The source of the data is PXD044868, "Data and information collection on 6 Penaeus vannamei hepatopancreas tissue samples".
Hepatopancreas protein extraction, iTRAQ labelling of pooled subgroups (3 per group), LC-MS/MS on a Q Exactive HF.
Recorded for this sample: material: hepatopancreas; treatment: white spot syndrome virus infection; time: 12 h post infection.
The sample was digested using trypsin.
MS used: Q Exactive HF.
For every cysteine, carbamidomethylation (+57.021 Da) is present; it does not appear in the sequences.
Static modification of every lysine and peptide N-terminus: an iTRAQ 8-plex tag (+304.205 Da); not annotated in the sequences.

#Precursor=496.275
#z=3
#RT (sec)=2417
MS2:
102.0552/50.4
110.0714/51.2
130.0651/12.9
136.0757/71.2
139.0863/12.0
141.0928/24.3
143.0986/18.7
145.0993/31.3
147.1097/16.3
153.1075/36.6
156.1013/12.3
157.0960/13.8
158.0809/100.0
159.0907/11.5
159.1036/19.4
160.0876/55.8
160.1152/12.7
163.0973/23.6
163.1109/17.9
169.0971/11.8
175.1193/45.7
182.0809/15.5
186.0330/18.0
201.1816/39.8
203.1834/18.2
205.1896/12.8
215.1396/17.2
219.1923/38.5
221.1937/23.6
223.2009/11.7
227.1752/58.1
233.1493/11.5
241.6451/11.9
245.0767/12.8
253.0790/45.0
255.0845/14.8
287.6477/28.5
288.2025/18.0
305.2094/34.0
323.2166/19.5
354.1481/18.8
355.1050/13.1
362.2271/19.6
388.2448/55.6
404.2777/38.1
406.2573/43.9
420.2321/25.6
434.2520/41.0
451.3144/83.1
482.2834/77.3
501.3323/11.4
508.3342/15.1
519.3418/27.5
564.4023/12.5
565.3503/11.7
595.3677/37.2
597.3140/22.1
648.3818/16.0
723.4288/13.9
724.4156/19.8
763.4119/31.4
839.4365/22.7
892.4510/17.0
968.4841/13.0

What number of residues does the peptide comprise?
10 residues in total.

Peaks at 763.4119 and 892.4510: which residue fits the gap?
The residue mass of glutamate (E) is 129.0426, which matches the gap of 129.0391.

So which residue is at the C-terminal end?
It is arginine (R).

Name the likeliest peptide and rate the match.
TLEDELGHLR
Conf.: almost certain
Next best: none in contention

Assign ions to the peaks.
175.1193 (y(1)); 288.2025 (y(2)); 482.2834 (y(4)); 241.6451 (y(4)²⁺); 595.3677 (y(5)); 724.4156 (y(6)); 839.4365 (y(7)); 968.4841 (y(8)); 406.2573 (b(1)); 519.3418 (b(2)); 648.3818 (b(3)); 763.4119 (b(4)); 892.4510 (b(5)); 501.3323 (b(2)-H2O); 102.0552 (imm. E); 110.0714 (imm. H)